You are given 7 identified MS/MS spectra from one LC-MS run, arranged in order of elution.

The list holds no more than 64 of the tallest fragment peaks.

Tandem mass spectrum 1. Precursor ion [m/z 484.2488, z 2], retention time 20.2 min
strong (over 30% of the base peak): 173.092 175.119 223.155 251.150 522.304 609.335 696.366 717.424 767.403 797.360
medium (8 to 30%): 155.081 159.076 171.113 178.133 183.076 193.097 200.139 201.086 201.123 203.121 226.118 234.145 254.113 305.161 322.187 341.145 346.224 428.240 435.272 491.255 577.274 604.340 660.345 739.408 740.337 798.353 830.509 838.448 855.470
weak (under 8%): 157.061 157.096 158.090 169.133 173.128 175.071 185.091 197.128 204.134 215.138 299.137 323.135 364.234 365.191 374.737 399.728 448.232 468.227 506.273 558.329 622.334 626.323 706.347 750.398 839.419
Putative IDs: {"EAASSSIFR": "fairly confident"}
Calculated mass: 966.4771 Da | Mass error: +6.2 ppm
Interpreted peaks:
158.090 → y1-NH3
173.092 → a2
175.119 → y1
183.076 → b2-H2O
201.086 → b2
254.113 → b3-H2O
305.161 → y2-NH3
322.187 → y2
341.145 → b4-H2O
435.272 → y3
522.304 → y4
609.335 → y5
696.366 → y6
767.403 → y7
838.448 → y8

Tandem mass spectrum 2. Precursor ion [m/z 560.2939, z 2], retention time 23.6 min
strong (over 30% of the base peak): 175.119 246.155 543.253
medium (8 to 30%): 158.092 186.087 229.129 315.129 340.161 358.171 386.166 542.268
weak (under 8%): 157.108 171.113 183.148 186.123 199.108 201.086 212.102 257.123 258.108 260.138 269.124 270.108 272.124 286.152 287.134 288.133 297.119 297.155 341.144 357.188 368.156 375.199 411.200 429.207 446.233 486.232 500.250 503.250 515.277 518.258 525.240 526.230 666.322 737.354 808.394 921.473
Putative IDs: {"TPIAAGESAFR": "confident"}
Calculated mass: 1118.5720 Da | Mass error: +1.1 ppm
Interpreted peaks:
157.108 → y1-H2O
158.092 → y1-NH3
171.113 → a2
175.119 → y1
199.108 → b2
666.322 → y6
737.354 → y7
808.394 → y8
921.473 → y9

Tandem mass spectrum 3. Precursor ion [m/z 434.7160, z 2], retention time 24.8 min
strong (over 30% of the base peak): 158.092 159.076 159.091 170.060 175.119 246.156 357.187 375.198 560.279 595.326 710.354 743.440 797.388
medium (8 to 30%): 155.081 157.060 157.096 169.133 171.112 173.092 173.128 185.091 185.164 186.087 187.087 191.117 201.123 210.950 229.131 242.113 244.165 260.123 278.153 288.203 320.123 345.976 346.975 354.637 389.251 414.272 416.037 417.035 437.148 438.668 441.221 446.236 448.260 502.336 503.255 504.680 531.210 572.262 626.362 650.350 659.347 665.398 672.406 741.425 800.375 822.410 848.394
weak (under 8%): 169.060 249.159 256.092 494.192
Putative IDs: {"ASDFGLMK": "fairly confident"}
Calculated mass: 867.4160 Da | Mass error: +1.6 ppm
Interpreted peaks:
159.076 → b2
256.092 → b3-H2O
278.153 → y2
448.260 → y4
595.326 → y5
710.354 → y6
797.388 → y7

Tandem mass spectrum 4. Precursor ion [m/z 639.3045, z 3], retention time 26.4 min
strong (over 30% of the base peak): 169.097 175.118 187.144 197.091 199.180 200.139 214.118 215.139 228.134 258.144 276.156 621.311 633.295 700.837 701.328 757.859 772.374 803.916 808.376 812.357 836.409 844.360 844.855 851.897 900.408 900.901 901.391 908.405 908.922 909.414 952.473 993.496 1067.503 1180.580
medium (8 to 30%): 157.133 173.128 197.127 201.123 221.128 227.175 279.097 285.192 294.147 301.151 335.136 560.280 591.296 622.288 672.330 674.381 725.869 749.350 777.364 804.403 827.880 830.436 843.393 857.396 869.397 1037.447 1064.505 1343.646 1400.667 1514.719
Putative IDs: {"VNSTNGYIDYDRLEEK": "confident"}
Calculated mass: 1914.8959 Da | Mass error: -2.2 ppm
Interpreted peaks:
197.091 → b2-NH3
214.118 → b2
258.144 → y2-H2O
276.156 → y2
279.097 → int. DY
301.151 → b3
335.136 → int. NGY
633.295 → precursor-H2O+++
672.330 → y10++
674.381 → y5
700.837 → y11++
749.350 → y12-NH3++
757.859 → y12++
772.374 → y6-NH3
808.376 → y13++
843.393 → y14-NH3++
851.897 → y14++
900.408 → y15-NH3++
908.922 → y15++
952.473 → y7
1067.503 → y8
1180.580 → y9
1343.646 → y10
1400.667 → y11
1514.719 → y12

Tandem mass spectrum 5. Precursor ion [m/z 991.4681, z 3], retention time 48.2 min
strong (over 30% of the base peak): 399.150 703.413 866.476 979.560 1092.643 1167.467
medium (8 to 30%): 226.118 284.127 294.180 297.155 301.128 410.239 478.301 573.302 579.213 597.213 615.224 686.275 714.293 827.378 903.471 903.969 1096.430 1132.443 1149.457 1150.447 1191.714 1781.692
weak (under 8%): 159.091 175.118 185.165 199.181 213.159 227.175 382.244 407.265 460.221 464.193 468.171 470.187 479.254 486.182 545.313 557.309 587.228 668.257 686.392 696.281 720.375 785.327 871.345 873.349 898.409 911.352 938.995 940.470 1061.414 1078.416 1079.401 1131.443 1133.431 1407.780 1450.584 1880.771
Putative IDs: {"WNYDGSSTGQAPGEDSEVILYPQAIFK": "confident"}
Calculated mass: 2971.3876 Da | Mass error: -1.7 ppm
Interpreted peaks:
159.091 → imm(W)
185.165 → int. VI-CO
199.181 → int. IL-CO
213.159 → int. VI
226.118 → int. PQ
227.175 → int. IL
294.180 → y2
297.155 → int. QAP
301.128 → b2
399.150 → int. PGED
407.265 → y3
410.239 → int. PQAI
460.221 → int. YPQA
464.193 → b3
478.301 → y4
486.182 → int. PGEDS
557.309 → int. PQAIF
579.213 → b4
615.224 → int. PGEDSE
686.392 → y6-NH3
703.413 → y6
866.476 → y7
903.471 → y16++
903.969 → y16++ iso1
911.352 → b8
938.995 → y17++
979.560 → y8
1078.416 → b10-H2O
1079.401 → b10-NH3
1092.643 → y9
1096.430 → b10
1149.457 → b11-H2O
1150.447 → b11-NH3
1167.467 → b11
1191.714 → y10
1407.780 → y12
1450.584 → b14
1781.692 → b17
1880.771 → b18

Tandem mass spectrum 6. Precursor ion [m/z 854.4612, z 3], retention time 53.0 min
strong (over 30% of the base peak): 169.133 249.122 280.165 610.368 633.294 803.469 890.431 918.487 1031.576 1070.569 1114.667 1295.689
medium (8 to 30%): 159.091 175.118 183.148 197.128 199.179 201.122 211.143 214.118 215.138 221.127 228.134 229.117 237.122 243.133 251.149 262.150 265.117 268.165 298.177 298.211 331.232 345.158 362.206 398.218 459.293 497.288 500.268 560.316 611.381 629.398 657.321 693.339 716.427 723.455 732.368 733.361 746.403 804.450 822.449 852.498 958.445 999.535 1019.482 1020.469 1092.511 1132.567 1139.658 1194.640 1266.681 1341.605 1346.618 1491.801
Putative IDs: {"IHFVILEM[+15.9949]APVTYIDSSAVQALK": "confident"}
Calculated mass: 2560.3611 Da | Mass error: +0.3 ppm
Interpreted peaks:
169.133 → int. PV-CO
197.128 → int. PV
201.122 → int. VT
215.138 → int. LE-CO
228.134 → int. VQ
229.117 → int. ID
237.122 → int. TY-CO
243.133 → int. LE
251.149 → b2
265.117 → int. TY
268.165 → int. APV
280.165 → int. PVT-H2O
298.177 → int. PVT
331.232 → y3
398.218 → b3
459.293 → y4
497.288 → b4
500.268 → b8++
610.368 → b5
629.398 → y6
716.427 → y7
723.455 → b6
746.403 → y14++
803.469 → y8
822.449 → b14++
852.498 → b7
918.487 → y9
999.535 → b8
1031.576 → y10
1070.569 → b9
1194.640 → y11
1266.681 → b11
1295.689 → y12
1491.801 → y14

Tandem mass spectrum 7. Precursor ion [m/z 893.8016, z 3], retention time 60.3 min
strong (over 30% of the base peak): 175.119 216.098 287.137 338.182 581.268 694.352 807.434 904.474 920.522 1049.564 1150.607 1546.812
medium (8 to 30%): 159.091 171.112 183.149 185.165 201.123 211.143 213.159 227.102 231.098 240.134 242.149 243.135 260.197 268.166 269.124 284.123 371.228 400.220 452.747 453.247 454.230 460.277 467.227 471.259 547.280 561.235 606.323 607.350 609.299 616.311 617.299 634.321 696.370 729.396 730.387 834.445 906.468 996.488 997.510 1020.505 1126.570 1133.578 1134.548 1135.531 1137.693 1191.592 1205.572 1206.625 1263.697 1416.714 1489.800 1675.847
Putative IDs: {"NTALAYLGSLEGPEITELLLNEYR": "confident"}
Calculated mass: 2678.3803 Da | Mass error: +1.0 ppm
Interpreted peaks:
171.112 → int. LG
175.119 → y1
201.123 → int. SL
216.098 → b2
227.102 → int. PE
231.098 → int. TE
243.135 → int. LE
269.124 → b3-H2O
284.123 → int. EGP
287.137 → b3
338.182 → y2
371.228 → int. LGSL
400.220 → b4
453.247 → b5-H2O
454.230 → b5-NH3
467.227 → y3
471.259 → b5
581.268 → y4
606.323 → a6
616.311 → b6-H2O
617.299 → b6-NH3
634.321 → b6
694.352 → y5
729.396 → b7-H2O
730.387 → b7-NH3
807.434 → y6
920.522 → y7
1049.564 → y8
1133.578 → b11
1150.607 → y9
1263.697 → y10
1416.714 → b14
1489.800 → y12
1546.812 → y13
1675.847 → y14

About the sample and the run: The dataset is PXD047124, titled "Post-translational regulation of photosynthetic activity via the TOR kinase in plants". The sample was taken from Nicotiana benthamiana. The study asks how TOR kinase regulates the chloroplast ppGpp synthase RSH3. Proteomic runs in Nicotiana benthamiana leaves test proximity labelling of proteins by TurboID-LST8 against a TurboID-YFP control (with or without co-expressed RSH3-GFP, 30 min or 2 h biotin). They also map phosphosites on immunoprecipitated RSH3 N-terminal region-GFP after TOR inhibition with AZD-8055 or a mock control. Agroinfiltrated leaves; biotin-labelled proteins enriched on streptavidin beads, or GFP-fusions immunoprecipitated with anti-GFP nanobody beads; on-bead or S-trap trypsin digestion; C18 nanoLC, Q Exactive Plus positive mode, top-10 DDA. The sample: material: leaf; treatment: biotin labelling; time: 2 h; extract: streptavidin enrichment of biotinylated proteins. Digestion enzyme: trypsin. Precursors were fragmented using HCD.